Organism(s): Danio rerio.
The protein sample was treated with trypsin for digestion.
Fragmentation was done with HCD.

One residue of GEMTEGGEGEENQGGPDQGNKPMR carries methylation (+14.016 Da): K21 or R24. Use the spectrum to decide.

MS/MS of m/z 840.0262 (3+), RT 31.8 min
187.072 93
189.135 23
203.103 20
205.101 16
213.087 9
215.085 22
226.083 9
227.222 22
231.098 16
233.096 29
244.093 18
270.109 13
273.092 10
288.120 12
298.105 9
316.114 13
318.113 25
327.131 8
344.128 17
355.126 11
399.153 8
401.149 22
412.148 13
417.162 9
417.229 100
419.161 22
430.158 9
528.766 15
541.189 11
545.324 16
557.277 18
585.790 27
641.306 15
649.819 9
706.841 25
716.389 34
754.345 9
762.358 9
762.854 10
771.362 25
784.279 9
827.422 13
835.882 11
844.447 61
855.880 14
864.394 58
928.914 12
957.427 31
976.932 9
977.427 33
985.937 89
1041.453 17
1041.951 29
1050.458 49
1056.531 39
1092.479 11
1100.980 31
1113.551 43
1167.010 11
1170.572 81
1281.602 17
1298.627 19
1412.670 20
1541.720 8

The observation of y1 at 189.135 and y3 at 417.229 is consistent with R24 and inconsistent with K21. The modification is located at R24, i.e. GEMTEGGEGEENQGGPDQGNKPMR(me).

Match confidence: high, 90%
Peak identities:
mz,ion
189.135,y1
417.229,y3
545.324,y4
716.389,y6
844.447,y7
1056.531,y9
528.766,y9 2+
1113.551,y10
557.277,y10 2+
1170.572,y11
585.790,y11 2+
1298.627,y12
649.819,y12 2+
1412.670,y13
706.841,y13 2+
1541.720,y14
771.362,y14 2+
835.882,y15 2+
864.394,y16 2+
928.914,y17 2+
957.427,y18 2+
985.937,y19 2+
1050.458,y20 2+
1100.980,y21 2+
187.072,b2
318.113,b3
419.161,b4
827.422,y7-NH3
1281.602,y12-NH3
641.306,y12-NH3 2+
762.358,y14-H2O 2+
762.854,y14-NH3 2+
855.880,y16-NH3 2+
976.932,y19-H2O 2+
977.427,y19-NH3 2+
1041.453,y20-H2O 2+
1041.951,y20-NH3 2+
1092.479,y21-NH3 2+
401.149,b4-H2O
203.103,int(TE-CO)
205.101,int(MT-CO)
213.087,int(PD)
215.085,int(MT-H2O)
226.083,int(EN-H2O)
231.098,int(TE)
233.096,int(MT)
244.093,int(EN)
270.109,int(GPD)
288.120,int(TEG)
298.105,int(EGE-H2O)
316.114,int(EGE)
327.131,int(GGPD)
430.158,int(GEEN)